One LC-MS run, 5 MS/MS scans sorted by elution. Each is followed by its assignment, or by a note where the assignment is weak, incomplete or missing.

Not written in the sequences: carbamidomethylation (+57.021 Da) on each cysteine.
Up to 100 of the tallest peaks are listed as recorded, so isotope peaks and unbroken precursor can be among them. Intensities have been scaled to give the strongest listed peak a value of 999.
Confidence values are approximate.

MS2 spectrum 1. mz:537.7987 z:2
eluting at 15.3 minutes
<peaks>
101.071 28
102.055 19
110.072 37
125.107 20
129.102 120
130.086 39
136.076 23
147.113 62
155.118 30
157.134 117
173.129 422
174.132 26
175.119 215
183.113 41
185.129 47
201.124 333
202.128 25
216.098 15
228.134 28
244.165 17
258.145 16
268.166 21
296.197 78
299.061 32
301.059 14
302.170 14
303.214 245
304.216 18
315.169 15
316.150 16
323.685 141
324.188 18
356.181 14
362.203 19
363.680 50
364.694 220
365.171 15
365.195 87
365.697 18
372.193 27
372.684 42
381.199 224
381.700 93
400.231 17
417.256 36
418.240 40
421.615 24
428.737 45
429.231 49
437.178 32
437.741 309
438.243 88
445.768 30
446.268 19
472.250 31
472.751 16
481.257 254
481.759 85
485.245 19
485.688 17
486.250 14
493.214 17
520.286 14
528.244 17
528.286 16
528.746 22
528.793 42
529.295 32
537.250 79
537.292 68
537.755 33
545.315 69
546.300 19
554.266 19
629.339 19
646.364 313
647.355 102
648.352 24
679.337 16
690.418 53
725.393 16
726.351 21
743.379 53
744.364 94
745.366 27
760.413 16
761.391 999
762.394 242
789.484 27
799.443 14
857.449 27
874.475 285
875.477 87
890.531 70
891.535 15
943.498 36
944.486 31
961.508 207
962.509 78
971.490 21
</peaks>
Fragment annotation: y1 +R (175.119); y2 +K (303.214); y3 +N (417.256); y4 +Q (545.315); y5 +T (646.364); y5^2 (323.685); y6 +N[+0.9840] (761.391); y6^2 (381.199); y7 +I (874.475); y7^2 (437.741); y8 +S (961.508); y8^2 (481.257); b2 +LS (201.124); b4 +IN[+0.9840] (429.231); y3-NH3 (400.231); y4-NH3 (528.286); y5-NH3 (629.339); y5-NH3^2 (315.169); y6-H2O (743.379); y6-NH3 (744.364); y6-H2O^2 (372.193); y6-NH3^2 (372.684); y7-NH3 (857.449); y7-H2O^2 (428.737); y8-H2O (943.498); y8-NH3 (944.486); y8-H2O^2 (472.250); b2-H2O (183.113); b3-H2O (296.197); a2 (173.129); prec-H2O^2 (528.793); internal SIN[+0.9840] (316.150); imm Q (101.071); a2+i (174.132); b2+i (202.128); y2+i (304.216); y5^2+i (324.188); y6^2+i (381.700); y7^2+i (438.243); y8-H2O^2+i (472.751); y8^2+i (481.759); prec-H2O^2+i (529.295); y6-NH3+i (745.366); y6+i (762.394); y7+i (875.477); y8+i (962.509)
Interpretation: LSIN[+0.9840]TQNKR, probability 99%
Formula: C44H79N15O16; Precursor error: -0.1 ppm; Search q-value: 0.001; Protein: Complement C3 (C3, Q2UVX4)

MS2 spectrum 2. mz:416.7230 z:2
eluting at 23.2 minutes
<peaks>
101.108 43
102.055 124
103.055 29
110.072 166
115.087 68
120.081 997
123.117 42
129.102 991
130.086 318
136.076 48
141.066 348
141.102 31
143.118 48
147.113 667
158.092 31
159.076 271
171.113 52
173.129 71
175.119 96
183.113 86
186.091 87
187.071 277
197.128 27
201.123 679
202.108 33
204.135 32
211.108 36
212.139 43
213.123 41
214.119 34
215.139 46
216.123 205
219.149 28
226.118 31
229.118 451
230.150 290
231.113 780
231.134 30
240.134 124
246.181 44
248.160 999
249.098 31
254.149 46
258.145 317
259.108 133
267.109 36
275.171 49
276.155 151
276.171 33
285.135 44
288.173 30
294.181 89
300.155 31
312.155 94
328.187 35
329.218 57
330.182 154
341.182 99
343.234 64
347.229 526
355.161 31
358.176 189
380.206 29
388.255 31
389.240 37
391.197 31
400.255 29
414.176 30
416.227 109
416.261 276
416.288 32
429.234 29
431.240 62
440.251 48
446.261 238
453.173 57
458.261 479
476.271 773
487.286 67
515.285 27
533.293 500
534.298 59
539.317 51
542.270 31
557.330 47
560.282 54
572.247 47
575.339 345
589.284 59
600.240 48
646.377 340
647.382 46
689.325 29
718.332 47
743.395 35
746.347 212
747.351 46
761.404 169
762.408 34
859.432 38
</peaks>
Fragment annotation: y1 +K (147.113); y2 +T[+27.9949] (276.155); y3 +I (389.240); y4 +G (446.261); y5 +S (533.293); y6 +L (646.377); y7 +D (761.404); b2 +AD (187.071); b3 +L (300.155); y1-H2O (129.102); y1-NH3 (130.086); y2-H2O (258.145); y4-NH3 (429.234); y5-H2O (515.285); y7-H2O (743.395); a2 (159.076); imm K (101.108); y5+i (534.298); y6+i (647.382); y7+i (762.408)
Interpretation: ADLSGIT[+27.9949]K, probability 75% or ADLS[+27.9949]GITK, probability 5%

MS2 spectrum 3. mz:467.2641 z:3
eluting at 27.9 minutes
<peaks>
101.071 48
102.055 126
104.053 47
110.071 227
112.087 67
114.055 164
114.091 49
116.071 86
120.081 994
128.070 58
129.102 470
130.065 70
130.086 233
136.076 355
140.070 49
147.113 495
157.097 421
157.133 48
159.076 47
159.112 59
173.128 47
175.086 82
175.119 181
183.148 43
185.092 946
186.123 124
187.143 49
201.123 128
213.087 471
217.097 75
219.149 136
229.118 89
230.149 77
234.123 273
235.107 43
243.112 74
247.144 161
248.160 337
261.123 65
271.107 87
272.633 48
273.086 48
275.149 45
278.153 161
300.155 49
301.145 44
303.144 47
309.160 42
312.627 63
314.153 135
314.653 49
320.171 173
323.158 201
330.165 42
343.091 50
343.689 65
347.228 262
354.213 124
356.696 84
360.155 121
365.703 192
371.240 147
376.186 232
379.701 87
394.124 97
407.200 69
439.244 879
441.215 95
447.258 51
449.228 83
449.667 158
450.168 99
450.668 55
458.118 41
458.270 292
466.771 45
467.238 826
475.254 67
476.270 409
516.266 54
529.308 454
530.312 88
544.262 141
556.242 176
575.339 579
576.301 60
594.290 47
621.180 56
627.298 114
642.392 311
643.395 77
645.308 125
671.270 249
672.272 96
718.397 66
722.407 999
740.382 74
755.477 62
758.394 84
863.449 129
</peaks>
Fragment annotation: y1 +R (175.119); y3 +PV (371.240); y3^2 (186.123); y4 +S (458.270); y5 +A (529.308); y6 +L (642.392); y7 +L (755.477); b3 +[+27.9949]-IQH (407.200); b4 +H (544.262); b4^2 (272.633); b5 +T (645.308); b5^2 (323.158); b6 +L (758.394); b6^2 (379.701); y3-NH3 (354.213); b5-H2O (627.298); b5-H2O^2 (314.153); b6-H2O (740.382); a1 (114.091); a4 (516.266); imm Q (101.071); imm H (110.071); imm R-NH3 (112.087); b5-H2O^2+i (314.653); y5+i (530.312); y6+i (643.395)
Interpretation: [+27.9949]-IQHHTLLASPVR, probability 80%

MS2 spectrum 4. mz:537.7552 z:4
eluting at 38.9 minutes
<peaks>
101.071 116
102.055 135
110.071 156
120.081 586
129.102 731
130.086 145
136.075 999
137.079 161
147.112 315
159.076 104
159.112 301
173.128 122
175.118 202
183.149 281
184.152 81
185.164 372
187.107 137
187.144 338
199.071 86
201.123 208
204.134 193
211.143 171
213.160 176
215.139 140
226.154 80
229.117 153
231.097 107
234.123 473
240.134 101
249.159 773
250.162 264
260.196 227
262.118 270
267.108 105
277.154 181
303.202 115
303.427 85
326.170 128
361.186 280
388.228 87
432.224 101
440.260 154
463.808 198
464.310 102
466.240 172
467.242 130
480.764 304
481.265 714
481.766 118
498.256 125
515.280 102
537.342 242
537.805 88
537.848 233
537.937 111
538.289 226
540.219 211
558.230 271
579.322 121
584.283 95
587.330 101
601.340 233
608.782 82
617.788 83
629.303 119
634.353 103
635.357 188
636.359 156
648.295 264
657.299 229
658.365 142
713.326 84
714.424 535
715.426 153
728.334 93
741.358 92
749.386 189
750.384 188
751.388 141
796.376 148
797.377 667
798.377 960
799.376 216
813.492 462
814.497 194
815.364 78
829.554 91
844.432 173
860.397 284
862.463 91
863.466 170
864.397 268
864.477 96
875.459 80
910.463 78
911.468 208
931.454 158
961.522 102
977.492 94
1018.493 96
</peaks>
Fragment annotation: y1 +K (147.112); y2 +G (204.134); y3 +V (303.202); y4 +H (440.260); y5 +F (587.330); y6 +A (658.365); y8 +GE (844.432); y9 +S (931.454); y10 +S (1018.493); y12^2 +ES (617.788); b2 +[+27.9949]-HT (267.108); b5 +FSG (558.230); b6 +V (657.299); b7 +A (728.334); b8 +S (815.364); y1-H2O (129.102); y1-NH3 (130.086); y2-NH3 (187.107); y12-H2O^2 (608.782); b5-H2O (540.219); a6 (629.303); imm E (102.055); imm H (110.071); imm F (120.081)
Interpretation: [+27.9949]-HTFSGVASVESSSGEAFHVGK, probability 85%
Formula: C93H138N26O33; Precursor error: -0.1 ppm; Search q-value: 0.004; Protein: Alpha-2-HS-glycoprotein (AHSG, P12763)

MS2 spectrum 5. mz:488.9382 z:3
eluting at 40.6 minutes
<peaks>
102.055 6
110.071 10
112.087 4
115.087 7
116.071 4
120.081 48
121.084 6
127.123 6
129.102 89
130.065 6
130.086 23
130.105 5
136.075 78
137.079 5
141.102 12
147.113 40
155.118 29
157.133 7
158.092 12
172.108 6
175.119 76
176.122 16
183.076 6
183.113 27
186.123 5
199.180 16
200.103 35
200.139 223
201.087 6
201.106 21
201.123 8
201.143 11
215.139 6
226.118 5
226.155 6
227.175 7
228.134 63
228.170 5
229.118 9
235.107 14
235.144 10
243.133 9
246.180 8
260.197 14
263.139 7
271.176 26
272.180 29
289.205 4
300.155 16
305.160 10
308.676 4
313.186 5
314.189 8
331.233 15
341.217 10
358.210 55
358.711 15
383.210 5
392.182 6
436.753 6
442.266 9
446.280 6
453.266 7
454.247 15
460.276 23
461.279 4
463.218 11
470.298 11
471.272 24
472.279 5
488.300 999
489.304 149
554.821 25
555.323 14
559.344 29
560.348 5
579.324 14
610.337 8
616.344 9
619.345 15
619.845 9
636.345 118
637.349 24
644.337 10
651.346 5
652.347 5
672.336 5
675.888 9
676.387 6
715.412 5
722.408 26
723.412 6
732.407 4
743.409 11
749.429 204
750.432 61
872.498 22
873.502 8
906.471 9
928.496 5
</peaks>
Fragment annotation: y1 +K (147.113); y2 +I (260.197); y3 +A (331.233); y4 +E (460.276); y5 +V (559.344); y6 +Y (722.408); b2 +VK (228.170); b6 (644.337); b7 +V (743.409); b8 +Y (906.471); y1-H2O (129.102); y1-NH3 (130.086); y4-H2O (442.266); b12-NH3^2 (651.346); a6 (616.344); a7 (715.412); internal VEA (300.155); internal YVE (392.182); internal YVEA (463.218); imm E (102.055); imm F (120.081); imm Y (136.075); imm F+i (121.084); y1-H2O+i (130.105); imm Y+i (137.079); y4+i (461.279); y5+i (560.348); y6+i (723.412)
Interpretation: VKDFAT[-18.0106]VYVEAIK, probability 70% or VKD[-18.0106]FATVYVEAIK, probability 10%
Protein: Apolipoprotein A-I (APOA1, P15497)

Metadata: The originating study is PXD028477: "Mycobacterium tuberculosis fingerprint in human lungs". Species in the dataset: Homo sapiens and Mycobacterium tuberculosis H37Rv. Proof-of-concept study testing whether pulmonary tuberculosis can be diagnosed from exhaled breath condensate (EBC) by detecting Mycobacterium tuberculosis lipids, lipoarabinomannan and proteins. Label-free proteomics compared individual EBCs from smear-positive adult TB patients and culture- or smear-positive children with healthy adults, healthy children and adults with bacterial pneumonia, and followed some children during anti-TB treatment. Sample details: material: exhaled breath condensate; extract: total protein, trypsin digest. Digestion: trypsin. Mass spectrometer used: Q Exactive HF-X.